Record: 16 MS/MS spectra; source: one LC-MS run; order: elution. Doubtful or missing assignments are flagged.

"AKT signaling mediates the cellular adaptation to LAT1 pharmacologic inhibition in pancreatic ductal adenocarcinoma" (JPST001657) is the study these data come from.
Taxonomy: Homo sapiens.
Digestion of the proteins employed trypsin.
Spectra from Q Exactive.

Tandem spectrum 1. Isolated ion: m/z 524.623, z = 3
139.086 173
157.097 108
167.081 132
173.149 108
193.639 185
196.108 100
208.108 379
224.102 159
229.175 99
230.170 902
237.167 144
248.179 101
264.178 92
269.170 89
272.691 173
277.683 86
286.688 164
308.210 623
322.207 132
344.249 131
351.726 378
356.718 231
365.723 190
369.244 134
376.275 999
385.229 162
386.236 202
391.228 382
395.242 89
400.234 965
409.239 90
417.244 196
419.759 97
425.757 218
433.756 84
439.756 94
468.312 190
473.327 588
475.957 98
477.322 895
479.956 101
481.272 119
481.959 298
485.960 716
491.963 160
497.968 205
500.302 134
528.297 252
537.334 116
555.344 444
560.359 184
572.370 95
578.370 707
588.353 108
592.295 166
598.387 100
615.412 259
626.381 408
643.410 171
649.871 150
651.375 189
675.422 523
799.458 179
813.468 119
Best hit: (+229.16)-RVSASS(+79.97)PTTK(+229.16) - 0.55; alternatively (+229.16)-RVSAS(+79.97)SPTTK(+229.16) - 0.45
The site of the modification is ambiguous.
Protein's organism: Homo sapiens
Neutral mass: 1570.847 Da
Assignments for the leading candidate: 376.275 [y1], 400.234 [b6-H3PO4(2+)], 230.170 [cleaved tag], 477.322 [y2], 578.370 [y3], 675.422 [y4], 555.344 [b3-NH3], 626.381 [b4-NH3], 615.412 [a4], 356.718 [b5-H2O(2+)], 468.312 [b2-NH3], 365.723 [b5(2+)], 193.639 [b1(2+)], 560.359 [y3-H2O], 799.458 [b6-H3PO4], 643.410 [b4], 286.688 [b3(2+)], 491.963 [parent-H3PO4(3+)], 322.207 [b4(2+)], 572.370 [b3], 277.683 [b3-H2O(2+)]

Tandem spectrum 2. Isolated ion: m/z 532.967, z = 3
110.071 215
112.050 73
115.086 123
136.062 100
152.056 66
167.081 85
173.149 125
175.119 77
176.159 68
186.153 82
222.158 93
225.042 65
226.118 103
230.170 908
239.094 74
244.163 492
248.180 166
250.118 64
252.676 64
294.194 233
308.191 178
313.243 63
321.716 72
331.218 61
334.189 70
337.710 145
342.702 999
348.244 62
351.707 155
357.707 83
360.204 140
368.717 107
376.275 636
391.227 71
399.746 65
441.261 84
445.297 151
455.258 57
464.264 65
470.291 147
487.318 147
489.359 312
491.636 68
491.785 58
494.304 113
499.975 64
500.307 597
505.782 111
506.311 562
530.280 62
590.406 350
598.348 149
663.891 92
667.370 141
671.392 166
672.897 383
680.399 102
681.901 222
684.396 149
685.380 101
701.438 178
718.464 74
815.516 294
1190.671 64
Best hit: (+229.16)-TRQS(+79.97)PQTLK(+229.16) - 0.99
Matched intensity: 54%
Protein's organism: Homo sapiens
Neutral mass: 1595.879 Da
Residues the ladder does not order: none
Assignments: 342.702 [b4-H3PO4(2+)], 230.170 [cleaved tag], 376.275 [y1], 500.307 [parent-H3PO4(3+)], 244.163 [b2(2+)], 590.406 [y3], 489.359 [y2], 815.516 [y5], 701.438 [y4-NH3], 308.191 [b3(2+)], 684.396 [b4-H3PO4], 598.348 [b3-NH3], 487.318 [b2], 470.291 [b2-NH3], 505.782 [b7-H3PO4(2+)], 226.118 [int(PQ)], 718.464 [y4], 391.227 [b5-H3PO4(2+)], 399.746 [y5-NH3(2+)], 331.218 [b1], 455.258 [b6-H3PO4(2+)]

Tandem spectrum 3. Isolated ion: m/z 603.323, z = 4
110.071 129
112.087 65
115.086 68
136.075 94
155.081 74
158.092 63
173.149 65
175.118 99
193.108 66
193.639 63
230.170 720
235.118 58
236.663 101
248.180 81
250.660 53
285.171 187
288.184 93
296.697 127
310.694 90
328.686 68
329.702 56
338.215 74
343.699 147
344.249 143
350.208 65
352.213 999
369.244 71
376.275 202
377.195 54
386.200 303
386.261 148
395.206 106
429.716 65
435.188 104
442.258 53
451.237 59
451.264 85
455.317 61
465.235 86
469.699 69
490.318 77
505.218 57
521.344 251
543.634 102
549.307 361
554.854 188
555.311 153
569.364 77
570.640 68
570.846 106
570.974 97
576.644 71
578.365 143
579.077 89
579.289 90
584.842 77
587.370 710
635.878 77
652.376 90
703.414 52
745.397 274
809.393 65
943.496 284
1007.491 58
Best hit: (+229.16)-RNS(+79.97)SDSAIDNPK(+229.16)PNK(+229.16) - 0.90; alternatively (+229.16)-RNSS(+79.97)DSAIDNPK(+229.16)PNK(+229.16) - 0.05
The site of the modification is ambiguous.
Matched intensity: 39%
Protein's organism: Homo sapiens
Neutral mass: 2409.263 Da
Residues the ladder does not order: S3-D5, S6-I8, P11-K12
Assignments for the leading candidate: 230.170 [cleaved tag], 587.370 [y3], 386.200 [b5-H3PO4(2+)], 521.344 [y5(2+)], 376.275 [y1], 285.171 [b3-H3PO4(2+)], 578.365 [y6(2+)], 435.188 [b5(2+)], 579.289 [b9-H3PO4(2+)], 465.235 [b7-H3PO4(2+)], 635.878 [y7(2+)], 490.318 [y2], 569.364 [y3-H2O], 469.699 [b6-H2O(2+)], 328.686 [b4-H3PO4(2+)], 112.087 [imm. R-NH3], 429.716 [b6-H3PO4(2+)], 193.639 [b1(2+)], 505.218 [b7-H2O(2+)], 250.660 [b2(2+)]

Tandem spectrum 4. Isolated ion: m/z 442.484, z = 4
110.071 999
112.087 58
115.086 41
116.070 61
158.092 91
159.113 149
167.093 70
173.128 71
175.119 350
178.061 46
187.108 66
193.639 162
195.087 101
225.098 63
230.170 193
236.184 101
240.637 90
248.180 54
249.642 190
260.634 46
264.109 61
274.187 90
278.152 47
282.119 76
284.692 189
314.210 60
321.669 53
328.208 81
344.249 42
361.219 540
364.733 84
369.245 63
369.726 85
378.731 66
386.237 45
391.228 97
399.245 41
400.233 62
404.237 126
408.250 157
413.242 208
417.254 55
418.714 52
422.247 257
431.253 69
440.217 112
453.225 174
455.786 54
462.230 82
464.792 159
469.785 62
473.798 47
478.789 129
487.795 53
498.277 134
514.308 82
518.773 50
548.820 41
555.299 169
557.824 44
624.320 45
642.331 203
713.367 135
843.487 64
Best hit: (+229.16)-RLS(+79.97)STSLASGHSVR - 0.90; alternatively (+229.16)-RLSS(+79.97)TSLASGHSVR - 0.05
The site of the modification is ambiguous.
Matched intensity: 69%
Protein's organism: Homo sapiens
Neutral mass: 1765.907 Da
Residues the ladder does not order: L2-L7
Assignments for the leading candidate: 110.071 [imm. H], 361.219 [y3], 175.119 [y1], 422.247 [b6-H3PO4(2+)], 642.331 [y6], 230.170 [cleaved tag], 249.642 [y4(2+)], 284.692 [b3-H3PO4(2+)], 555.299 [y5], 193.639 [b1(2+)], 159.113 [int(SV-CO)], 713.367 [y7], 498.277 [y4], 478.789 [b7-H3PO4(2+)], 195.087 [int(GH)], 158.092 [y1-NH3], 240.637 [y4-H2O(2+)], 274.187 [y2], 462.230 [b6-H2O(2+)], 514.308 [b8-H3PO4(2+)], 328.208 [b4-H3PO4(2+)], 282.119 [int(SGH)], 167.093 [int(GH-CO)], 378.731 [b5-H3PO4(2+)], 187.108 [int(SV)], 843.487 [b6-H3PO4], 225.098 [int(HS)], 264.109 [int(SGH-H2O)], 112.087 [imm. R-NH3], 321.669 [y6(2+)], 418.714 [b5-H2O(2+)], 518.773 [b7-H2O(2+)], 278.152 [y5(2+)], 624.320 [y6-H2O], 557.824 [b9-H3PO4(2+)]

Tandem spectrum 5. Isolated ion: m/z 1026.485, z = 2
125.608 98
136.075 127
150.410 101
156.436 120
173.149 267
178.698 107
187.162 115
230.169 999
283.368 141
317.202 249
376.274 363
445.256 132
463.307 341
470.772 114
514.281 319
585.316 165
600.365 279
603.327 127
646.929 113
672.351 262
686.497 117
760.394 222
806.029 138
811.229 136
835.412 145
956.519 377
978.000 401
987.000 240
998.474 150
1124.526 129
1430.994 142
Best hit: (+229.16)-SQSAS(+79.97)YYPVC(+57.02)HSK(+229.16) - 0.90; alternatively (+229.16)-SQS(+79.97)ASYYPVC(+57.02)HSK(+229.16) - 0.05
The site of the modification is ambiguous.
Matched intensity: 63%
Protein's organism: Homo sapiens
Neutral mass: 2050.955 Da
Residues the ladder does not order: S3-A4, S5-Y7, P8-V9
Assignments for the leading candidate: 230.169 [cleaved tag], 956.519 [y6], 376.274 [y1], 463.307 [y2], 514.281 [b3-H2O], 600.365 [y3], 672.351 [b5-H3PO4], 317.202 [b1], 760.394 [y4], 585.316 [b4-H2O], 998.474 [b7-H3PO4], 835.412 [b6-H3PO4], 445.256 [b2], 136.075 [imm. Y], 603.327 [b4]

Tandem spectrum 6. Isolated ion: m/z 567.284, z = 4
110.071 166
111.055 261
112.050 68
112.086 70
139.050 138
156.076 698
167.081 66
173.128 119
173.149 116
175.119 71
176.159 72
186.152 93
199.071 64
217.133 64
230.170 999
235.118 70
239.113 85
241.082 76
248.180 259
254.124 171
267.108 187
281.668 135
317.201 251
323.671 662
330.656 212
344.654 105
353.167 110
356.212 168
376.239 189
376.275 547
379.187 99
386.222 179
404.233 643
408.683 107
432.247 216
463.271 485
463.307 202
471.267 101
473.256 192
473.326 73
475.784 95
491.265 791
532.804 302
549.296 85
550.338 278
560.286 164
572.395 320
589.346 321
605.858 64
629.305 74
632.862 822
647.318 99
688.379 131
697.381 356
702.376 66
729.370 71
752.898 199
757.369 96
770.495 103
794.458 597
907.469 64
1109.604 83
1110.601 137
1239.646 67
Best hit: (+229.16)-SSSS(+79.97)SQESLNRPFSSK(+229.16) - 0.55; alternatively (+229.16)-SSSSS(+79.97)QESLNRPFSSK(+229.16) - 0.35; alternatively (+229.16)-SSS(+79.97)SSQESLNRPFSSK(+229.16) - 0.05
The site of the modification is ambiguous.
Protein's organism: Homo sapiens
Neutral mass: 2265.107 Da
Assignments for the leading candidate: 230.170 [cleaved tag], 632.862 [y9(2+)], 491.265 [b3], 404.233 [b2], 794.458 [y5], 376.275 [y1], 463.271 [a3], 697.381 [y10(2+)], 589.346 [y8(2+)], 532.804 [y7(2+)], 550.338 [y3], 317.201 [b1], 463.307 [y2], 752.898 [y11-NH3(2+)], 473.256 [b3-H2O], 376.239 [a2], 386.222 [b2-H2O], 560.286 [b4-H3PO4], 688.379 [y10-H2O(2+)], 471.267 [int(SLNR)], 647.318 [b5-H3PO4], 475.784 [y6(2+)], 112.086 [imm. R-NH3]

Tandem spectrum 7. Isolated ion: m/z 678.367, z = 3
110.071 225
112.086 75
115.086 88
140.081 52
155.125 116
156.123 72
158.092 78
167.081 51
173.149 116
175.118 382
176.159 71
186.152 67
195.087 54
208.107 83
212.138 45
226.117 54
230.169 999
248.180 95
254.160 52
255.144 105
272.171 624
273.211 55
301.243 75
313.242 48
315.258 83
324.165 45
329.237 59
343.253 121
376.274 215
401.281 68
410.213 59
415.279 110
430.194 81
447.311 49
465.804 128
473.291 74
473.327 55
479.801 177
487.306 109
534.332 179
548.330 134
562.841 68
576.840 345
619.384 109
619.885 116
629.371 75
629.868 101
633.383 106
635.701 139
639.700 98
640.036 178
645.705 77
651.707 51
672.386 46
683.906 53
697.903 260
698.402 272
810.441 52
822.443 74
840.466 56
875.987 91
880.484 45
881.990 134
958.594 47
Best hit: (+229.16)-LK(+229.16)EEHGIELSS(+79.97)PR - 0.95; alternatively (+229.16)-LK(+229.16)EEHGIELS(+79.97)SPR - 0.05
The site of the modification is ambiguous.
Matched intensity: 53%
Protein's organism: Homo sapiens
Neutral mass: 2032.079 Da
Residues the ladder does not order: K2-E3, L9-S11
Assignments for the leading candidate: 230.169 [cleaved tag], 272.171 [y2], 175.118 [y1], 576.840 [b6(2+)], 698.402 [b8(2+)+i], 697.903 [b8(2+)], 110.071 [imm. H], 479.801 [b4(2+)], 548.330 [b5(2+)], 343.253 [b1], 415.279 [b3(2+)], 633.383 [b7(2+)], 255.144 [y2-NH3], 315.258 [a1], 158.092 [y1-NH3], 645.705 [parent-H3PO4(3+)], 112.086 [imm. R-NH3], 254.160 [y2-H2O], 958.594 [b4]

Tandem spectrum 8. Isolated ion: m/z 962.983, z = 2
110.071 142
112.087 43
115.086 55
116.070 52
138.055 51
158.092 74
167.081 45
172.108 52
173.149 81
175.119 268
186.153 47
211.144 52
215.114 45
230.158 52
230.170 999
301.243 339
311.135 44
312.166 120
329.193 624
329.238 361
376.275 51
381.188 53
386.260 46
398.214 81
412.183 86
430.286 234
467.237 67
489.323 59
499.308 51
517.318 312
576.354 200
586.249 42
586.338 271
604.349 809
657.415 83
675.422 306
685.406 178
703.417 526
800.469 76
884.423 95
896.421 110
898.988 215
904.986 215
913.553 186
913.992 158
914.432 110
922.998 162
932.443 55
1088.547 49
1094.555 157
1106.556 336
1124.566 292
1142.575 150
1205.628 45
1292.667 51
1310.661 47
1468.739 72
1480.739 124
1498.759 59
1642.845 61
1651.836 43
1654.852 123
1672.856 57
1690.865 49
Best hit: (+229.16)-VTSSVPLPSGSTSS(+79.97)PGR - 0.85
Matched intensity: 68%
Protein's organism: Homo sapiens
Neutral mass: 1923.951 Da
Residues the ladder does not order: P8-S14, P15-G16
Assignments: 230.170 [cleaved tag], 604.349 [b4], 329.193 [y3], 703.417 [b5], 329.238 [b1], 301.243 [a1], 517.318 [b3], 675.422 [a5], 1124.566 [y12-H3PO4], 586.338 [b4-H2O], 175.119 [y1], 430.286 [b2], 576.354 [a4], 913.553 [b7], 685.406 [b5-H2O], 913.992 [parent-H3PO4(2+)], 312.166 [y3-NH3], 914.432 [y10-H3PO4], 398.214 [y4-H3PO4], 800.469 [b6], 158.092 [y1-NH3], 1498.759 [y16-H3PO4], 489.323 [a3], 211.144 [int(PL)], 499.308 [b3-H2O], 1310.661 [y14-H3PO4], 215.114 [y2-NH3], 112.087 [imm. R-NH3]

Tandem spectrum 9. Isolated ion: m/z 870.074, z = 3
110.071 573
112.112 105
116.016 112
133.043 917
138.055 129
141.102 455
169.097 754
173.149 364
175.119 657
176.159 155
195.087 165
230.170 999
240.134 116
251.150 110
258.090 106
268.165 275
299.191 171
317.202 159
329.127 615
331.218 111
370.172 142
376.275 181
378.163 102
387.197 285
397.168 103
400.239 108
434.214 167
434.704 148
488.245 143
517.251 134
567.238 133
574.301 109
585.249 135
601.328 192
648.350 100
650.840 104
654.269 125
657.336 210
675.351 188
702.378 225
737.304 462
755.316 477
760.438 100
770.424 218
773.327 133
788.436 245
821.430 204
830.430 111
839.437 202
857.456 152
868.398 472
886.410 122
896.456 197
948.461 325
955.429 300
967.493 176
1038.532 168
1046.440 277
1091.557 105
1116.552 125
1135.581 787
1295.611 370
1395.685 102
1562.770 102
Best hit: (+229.16)-ST(+79.97)SSTLC(+57.02)PAVC(+57.02)PAAGHTLTPDR - 0.50; alternatively (+229.16)-S(+79.97)TSSTLC(+57.02)PAVC(+57.02)PAAGHTLTPDR - 0.45; alternatively (+229.16)-STS(+79.97)STLC(+57.02)PAVC(+57.02)PAAGHTLTPDR - 0.05
The site of the modification is ambiguous.
Protein's organism: Homo sapiens
Neutral mass: 2607.200 Da
Assignments for the leading candidate: 230.170 [cleaved tag], 133.043 [imm. C(cam)], 1135.581 [y11], 169.097 [int(PA)], 175.119 [y1], 329.127 [int(C(+57.02)PA)], 110.071 [imm. H], 755.316 [b5-H2O], 868.398 [b6-H2O], 141.102 [int(PA-CO)], 1295.611 [y12], 948.461 [b7-H3PO4], 387.197 [y3], 1046.440 [b7], 268.165 [int(PAV)], 788.436 [b6-H3PO4], 702.378 [y6], 821.430 [y7-H2O], 839.437 [y7], 896.456 [y8], 601.328 [y5], 675.351 [b5-H3PO4], 967.493 [y9], 1038.532 [y10], 434.214 [int(PAAGH)], 195.087 [int(GH)], 317.202 [b1], 488.245 [y4], 370.172 [y3-NH3], 585.249 [b3], 567.238 [b3-H2O], 773.327 [b5], 654.269 [b4-H2O], 1116.552 [b9-H3PO4], 886.410 [b6], 240.134 [int(PAA)], 574.301 [b4-H3PO4], 400.239 [b2-H3PO4], 258.090 [int(C(+57.02)P)], 1562.770 [y15]

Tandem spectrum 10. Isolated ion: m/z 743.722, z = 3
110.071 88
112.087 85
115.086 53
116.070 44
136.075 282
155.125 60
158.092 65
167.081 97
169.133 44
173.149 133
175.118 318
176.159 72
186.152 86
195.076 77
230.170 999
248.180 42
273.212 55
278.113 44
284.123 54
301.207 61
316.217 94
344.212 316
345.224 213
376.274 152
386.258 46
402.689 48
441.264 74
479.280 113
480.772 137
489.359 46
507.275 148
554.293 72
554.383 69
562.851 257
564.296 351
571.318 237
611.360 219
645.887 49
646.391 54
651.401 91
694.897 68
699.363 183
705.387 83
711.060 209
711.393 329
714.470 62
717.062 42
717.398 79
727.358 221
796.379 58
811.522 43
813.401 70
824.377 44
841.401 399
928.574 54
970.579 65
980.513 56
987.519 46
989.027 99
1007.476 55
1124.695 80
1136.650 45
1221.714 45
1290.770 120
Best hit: (+229.16)-NYGYNPS(+79.97)PVK(+229.16)PEGLR - 0.99
Matched intensity: 68%
Protein's organism: Homo sapiens
Neutral mass: 2228.144 Da
Residues the ladder does not order: P6-S7, P8-V9, P11-E12, G13-L14
Assignments: 230.170 [cleaved tag], 841.401 [b5], 564.296 [b3], 711.393 [parent-H3PO4(3+)+i], 175.118 [y1], 344.212 [b1], 136.075 [imm. Y], 562.851 [y8(2+)], 571.318 [y5], 727.358 [b4], 345.224 [y3], 711.060 [parent-H3PO4(3+)], 699.363 [a4], 507.275 [b2], 1290.770 [y10-H3PO4], 479.280 [a2], 316.217 [a1], 112.087 [imm. R-NH3], 1124.695 [y8], 554.293 [y5-NH3], 554.383 [int(PVK(+229.16))], 158.092 [y1-NH3], 1007.476 [b7-H3PO4], 646.391 [y10-H3PO4(2+)+i], 284.123 [int(PEG)], 928.574 [y6], 645.887 [y10-H3PO4(2+)], 278.113 [int(YN)], 824.377 [b5-NH3]

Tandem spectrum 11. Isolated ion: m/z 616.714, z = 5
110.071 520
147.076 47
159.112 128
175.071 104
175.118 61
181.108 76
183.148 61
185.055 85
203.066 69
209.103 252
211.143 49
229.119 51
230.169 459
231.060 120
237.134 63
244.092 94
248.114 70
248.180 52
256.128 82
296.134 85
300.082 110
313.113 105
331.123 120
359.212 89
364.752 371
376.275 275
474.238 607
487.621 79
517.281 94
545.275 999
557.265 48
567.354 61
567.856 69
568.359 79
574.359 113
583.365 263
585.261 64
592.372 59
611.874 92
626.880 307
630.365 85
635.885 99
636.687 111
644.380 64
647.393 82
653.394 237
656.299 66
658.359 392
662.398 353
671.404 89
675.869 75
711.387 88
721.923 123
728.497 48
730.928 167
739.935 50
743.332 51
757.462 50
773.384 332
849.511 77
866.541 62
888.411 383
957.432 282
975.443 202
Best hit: (+229.16)-EDALDDSVSSSSVHAS(+79.97)PLASSPVRK(+229.16) - 0.95
Matched intensity: 74%
Neutral mass: 3078.534 Da
Residues the ladder does not order: V8-H14, P17-S21, P22-R24
Assignments: 545.275 [b3], 474.238 [b2], 110.071 [imm. H], 230.169 [cleaved tag], 658.359 [b4], 888.411 [b6], 364.752 [y4(2+)], 662.398 [y11-H3PO4(2+)], 773.384 [b5], 626.880 [y10-H3PO4(2+)], 957.432 [b7-H2O], 376.275 [y1], 583.365 [y9-H2O(2+)], 209.103 [int(HA)], 975.443 [b7], 730.928 [y12-H3PO4(2+)], 231.060 [int(DD)], 175.071 [int(SS)], 517.281 [a3], 359.212 [b1], 711.387 [y11(2+)], 630.365 [a4], 185.055 [int(DS-H2O)], 181.108 [int(HA-CO)], 675.869 [y10(2+)], 203.066 [int(DS)], 237.134 [int(VH)], 183.148 [int(PL-CO)], 592.372 [y9(2+)], 229.119 [int(LD)], 211.143 [int(PL)], 728.497 [y4], 147.076 [int(SS-CO)]

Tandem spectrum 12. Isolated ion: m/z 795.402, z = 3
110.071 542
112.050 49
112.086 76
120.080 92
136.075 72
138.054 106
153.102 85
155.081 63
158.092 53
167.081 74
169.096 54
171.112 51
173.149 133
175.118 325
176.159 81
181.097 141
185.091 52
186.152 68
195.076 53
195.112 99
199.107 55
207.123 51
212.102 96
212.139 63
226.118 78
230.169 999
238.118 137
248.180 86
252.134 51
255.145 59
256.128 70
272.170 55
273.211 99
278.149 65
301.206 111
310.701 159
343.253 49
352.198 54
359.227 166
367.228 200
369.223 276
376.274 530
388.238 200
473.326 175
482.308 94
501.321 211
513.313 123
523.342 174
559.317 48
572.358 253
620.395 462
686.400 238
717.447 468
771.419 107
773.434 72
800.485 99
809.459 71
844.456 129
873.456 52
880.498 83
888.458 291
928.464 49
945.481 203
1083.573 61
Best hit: (+229.16)-ASIANSDGPTAGSQT(+79.97)PPFK(+229.16) - 0.80; alternatively (+229.16)-ASIANSDGPT(+79.97)AGSQTPPFK(+229.16) - 0.10; alternatively (+229.16)-ASIANSDGPTAGS(+79.97)QTPPFK(+229.16) - 0.10
The site of the modification is ambiguous.
Protein's organism: Homo sapiens
Neutral mass: 2383.184 Da
Assignments for the leading candidate: 230.169 [cleaved tag], 376.274 [y1], 717.447 [y4], 620.395 [y3], 888.458 [b7], 572.358 [b4], 686.400 [b5], 501.321 [b3], 945.481 [b8], 388.238 [b2], 473.326 [a3], 523.342 [y2], 359.227 [y4(2+)], 310.701 [y3(2+)], 181.097 [int(PT-H2O)], 238.118 [int(GPT-H2O)], 301.206 [b1], 195.112 [int(PP)], 273.211 [a1], 800.485 [y5-H3PO4], 120.080 [imm. F], 773.434 [b6], 256.128 [int(GPT)], 155.081 [int(GP)], 199.107 [int(PT)], 171.112 [int(PT-CO)]

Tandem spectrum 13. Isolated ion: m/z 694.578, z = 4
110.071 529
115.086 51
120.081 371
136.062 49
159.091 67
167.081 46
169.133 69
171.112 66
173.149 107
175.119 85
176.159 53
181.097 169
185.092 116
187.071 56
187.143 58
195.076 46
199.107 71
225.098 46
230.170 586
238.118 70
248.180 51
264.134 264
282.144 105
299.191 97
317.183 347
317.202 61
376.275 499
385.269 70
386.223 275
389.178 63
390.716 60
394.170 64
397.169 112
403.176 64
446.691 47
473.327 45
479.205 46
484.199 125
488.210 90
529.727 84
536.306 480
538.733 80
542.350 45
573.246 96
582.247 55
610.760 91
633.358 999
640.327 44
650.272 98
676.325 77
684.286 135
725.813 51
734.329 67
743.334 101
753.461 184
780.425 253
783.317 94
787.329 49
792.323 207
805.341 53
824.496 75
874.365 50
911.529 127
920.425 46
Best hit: (+229.16)-SS(+79.97)PSHSTTSGETDPTTIFPC(+57.02)K(+229.16) - 0.85; alternatively (+229.16)-S(+79.97)SPSHSTTSGETDPTTIFPC(+57.02)K(+229.16) - 0.10
The site of the modification is ambiguous.
Matched intensity: 73%
Protein's organism: Homo sapiens
Neutral mass: 2774.283 Da
Residues the ladder does not order: P3-H5, T7-E11, T12-D13, P14-I17
Assignments for the leading candidate: 633.358 [y3], 230.170 [cleaved tag], 110.071 [imm. H], 376.275 [y1], 536.306 [y2], 120.081 [imm. F], 317.183 [y3(2+)], 386.223 [b2-H3PO4], 780.425 [y4], 792.323 [b13(2+)], 181.097 [int(PT-H2O)], 684.286 [b11(2+)], 484.199 [b2], 185.092 [int(PS)], 743.334 [b13-H3PO4(2+)], 650.272 [b4-H2O], 783.317 [b13-H2O(2+)], 610.760 [b10-H2O(2+)], 488.210 [b7-H2O(2+)], 538.733 [b8-H2O(2+)], 199.107 [int(PT)], 171.112 [int(PT-CO)], 403.176 [b5(2+)], 394.170 [b5-H2O(2+)], 317.202 [b1], 390.716 [y4(2+)], 187.071 [int(GE)], 582.247 [b9-H2O(2+)], 805.341 [b5], 874.365 [b6-H2O], 787.329 [b5-H2O], 446.691 [b6(2+)], 167.081 [int(PS-H2O)], 225.098 [int(SH)]

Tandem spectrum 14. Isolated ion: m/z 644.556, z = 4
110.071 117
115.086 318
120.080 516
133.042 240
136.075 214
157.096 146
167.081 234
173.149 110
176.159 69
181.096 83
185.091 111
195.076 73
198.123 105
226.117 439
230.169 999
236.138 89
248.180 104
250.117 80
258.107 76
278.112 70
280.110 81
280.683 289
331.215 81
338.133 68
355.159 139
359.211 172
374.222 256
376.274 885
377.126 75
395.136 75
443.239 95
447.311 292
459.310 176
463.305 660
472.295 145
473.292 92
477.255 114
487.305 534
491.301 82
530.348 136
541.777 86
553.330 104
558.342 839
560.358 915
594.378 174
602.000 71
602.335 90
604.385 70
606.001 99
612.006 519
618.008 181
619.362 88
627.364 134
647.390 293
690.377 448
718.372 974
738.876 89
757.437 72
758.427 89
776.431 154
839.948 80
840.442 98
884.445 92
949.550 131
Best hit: (+229.16)-GSLAC(+57.02)PS(+79.97)PTC(+57.02)FSPQESPSK(+229.16) - 0.85; alternatively (+229.16)-GSLAC(+57.02)PSPTC(+57.02)FS(+79.97)PQESPSK(+229.16) - 0.05; alternatively (+229.16)-GSLAC(+57.02)PSPT(+79.97)C(+57.02)FSPQESPSK(+229.16) - 0.05
The site of the modification is ambiguous.
Matched intensity: 68%
Protein's organism: Homo sapiens
Neutral mass: 2574.195 Da
Residues the ladder does not order: G1-S2, P6-Q14
Assignments for the leading candidate: 230.169 [cleaved tag], 718.372 [b5], 560.358 [y3], 376.274 [y1], 558.342 [b4], 463.305 [y2], 487.305 [b3], 120.080 [imm. F], 690.377 [a5], 226.117 [int(PQ)], 647.390 [y4], 280.683 [y3(2+)], 374.222 [b2], 133.042 [imm. C(cam)], 167.081 [int(SP-H2O)], 459.310 [a3], 776.431 [y5], 157.096 [int(SP-CO)], 355.159 [int(PQE)], 530.348 [a4], 185.091 [int(SP)], 198.123 [int(PQ-CO)], 884.445 [b7-H3PO4], 758.427 [y5-H2O], 258.107 [int(QE)], 377.126 [int(C(+57.02)FS-H2O)], 395.136 [int(C(+57.02)FS)]

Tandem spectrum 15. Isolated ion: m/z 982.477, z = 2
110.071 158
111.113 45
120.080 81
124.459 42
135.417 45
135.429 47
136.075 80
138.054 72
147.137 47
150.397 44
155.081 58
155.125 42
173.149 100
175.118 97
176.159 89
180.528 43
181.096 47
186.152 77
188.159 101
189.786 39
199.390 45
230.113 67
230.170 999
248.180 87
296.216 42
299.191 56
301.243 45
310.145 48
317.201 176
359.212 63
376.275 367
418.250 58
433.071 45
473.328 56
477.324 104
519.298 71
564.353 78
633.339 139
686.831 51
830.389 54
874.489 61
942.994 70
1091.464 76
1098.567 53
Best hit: (+229.16)-STTNY(+79.97)VDFYSTK(+229.16) - 0.98
Matched intensity: 52%
Protein's organism: Homo sapiens
Neutral mass: 1962.939 Da
Residues the ladder does not order: Y5-D7, F8-Y9
Assignments: 230.170 [cleaved tag], 376.275 [y1], 317.201 [b1], 633.339 [b4], 477.324 [y2], 120.080 [imm. F], 136.075 [imm. Y], 564.353 [y3], 519.298 [b3], 874.489 [y5], 418.250 [b2]

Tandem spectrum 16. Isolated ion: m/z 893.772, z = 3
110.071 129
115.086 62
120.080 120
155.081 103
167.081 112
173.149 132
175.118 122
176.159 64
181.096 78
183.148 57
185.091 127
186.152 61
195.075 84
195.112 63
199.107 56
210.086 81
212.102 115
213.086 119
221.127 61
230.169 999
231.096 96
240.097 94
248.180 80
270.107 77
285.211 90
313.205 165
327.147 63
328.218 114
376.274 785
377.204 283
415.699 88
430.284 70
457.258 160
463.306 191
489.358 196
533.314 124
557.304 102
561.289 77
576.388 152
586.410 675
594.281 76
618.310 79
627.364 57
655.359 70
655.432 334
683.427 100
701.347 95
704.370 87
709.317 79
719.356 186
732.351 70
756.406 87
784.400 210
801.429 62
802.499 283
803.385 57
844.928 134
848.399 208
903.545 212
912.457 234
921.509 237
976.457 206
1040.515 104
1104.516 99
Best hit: (+229.16)-M(+15.99)PSGTEQQTEGTSVTFS(+79.97)PLK(+229.16) - 0.99
Matched intensity: 62%
Protein's organism: Homo sapiens
Neutral mass: 2678.294 Da
Residues the ladder does not order: P2-S3, T9-S17
Assignments: 230.169 [cleaved tag], 376.274 [y1], 586.410 [y3], 655.432 [y4-H3PO4], 802.499 [y5-H3PO4], 377.204 [b1], 912.457 [b7-CH4SO], 903.545 [y6-H3PO4], 784.400 [b6-CH4SO], 848.399 [b6], 976.457 [b7], 489.358 [y2], 719.356 [b5], 185.091 [int(PS)], 120.080 [imm. F], 213.086 [int(TE-H2O)], 328.218 [y4-H3PO4(2+)], 167.081 [int(PS-H2O)], 1040.515 [b8-CH4SO], 1104.516 [b8], 231.096 [int(TE)], 701.347 [b5-H2O], 618.310 [b4], 561.289 [b3], 655.359 [b5-CH4SO]